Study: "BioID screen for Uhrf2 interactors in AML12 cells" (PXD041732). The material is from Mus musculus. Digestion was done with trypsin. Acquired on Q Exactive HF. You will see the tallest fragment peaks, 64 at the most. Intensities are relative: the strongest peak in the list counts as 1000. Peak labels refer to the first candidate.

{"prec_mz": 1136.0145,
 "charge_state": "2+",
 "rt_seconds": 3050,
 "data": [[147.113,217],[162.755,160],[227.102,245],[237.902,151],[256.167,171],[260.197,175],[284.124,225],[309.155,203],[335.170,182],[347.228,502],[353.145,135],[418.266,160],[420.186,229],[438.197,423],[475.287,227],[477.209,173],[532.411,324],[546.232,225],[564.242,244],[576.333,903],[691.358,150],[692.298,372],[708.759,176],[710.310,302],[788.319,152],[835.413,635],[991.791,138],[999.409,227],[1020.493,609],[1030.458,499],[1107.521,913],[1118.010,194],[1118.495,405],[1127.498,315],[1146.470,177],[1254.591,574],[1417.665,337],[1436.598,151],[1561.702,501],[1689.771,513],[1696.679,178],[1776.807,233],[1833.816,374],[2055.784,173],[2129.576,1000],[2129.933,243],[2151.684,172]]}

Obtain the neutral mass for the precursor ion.
2270.014 Da, where the mass equals 2 times (m/z − 1.00728).

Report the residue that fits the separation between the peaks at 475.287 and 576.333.
The residue matching the gap of 101.046 is threonine (T), residue mass 101.048.

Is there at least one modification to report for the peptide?
No modifications to list.

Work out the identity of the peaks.
147.113: y1, 260.197: y2, 347.228: y3, 418.266: y4, 475.287: y5, 576.333: y6, 691.358: y7, 835.413: y9, 1020.493: y11, 1107.521: y12, 1254.591: y13, 1417.665: y14, 1561.702: y16, 1689.771: y18, 1776.807: y19, 1833.816: y20, 1030.458: y22++, 309.155: b4, 438.197: b5, 710.310: b9, 1436.598: b16, 420.186: b5-H2O, 477.209: b6-H2O, 564.242: b7-H2O, 692.298: b9-H2O, 999.409: b12-H2O, 1146.470: b13-H2O, 1127.498: precursor-NH3++, 227.102: internal-PE, 284.124: internal-GPE

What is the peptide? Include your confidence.
GPGPEGSGAGSYFSGQGSDTGASLK (firm)

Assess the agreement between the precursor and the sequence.
The calculated m/z is 1136.0116, so the error is +2.5 ppm.

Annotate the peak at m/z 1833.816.
The peak at m/z 1833.816 is assigned to y20, which represents the last 20 residues (GSGAGSYFSGQGSDTGASLK), charge 1+.

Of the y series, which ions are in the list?
y1, y2, y3, y4, y5, y6, y7, y9, y11, y12, y13, y14, y16, y18, y19, y20 and y22.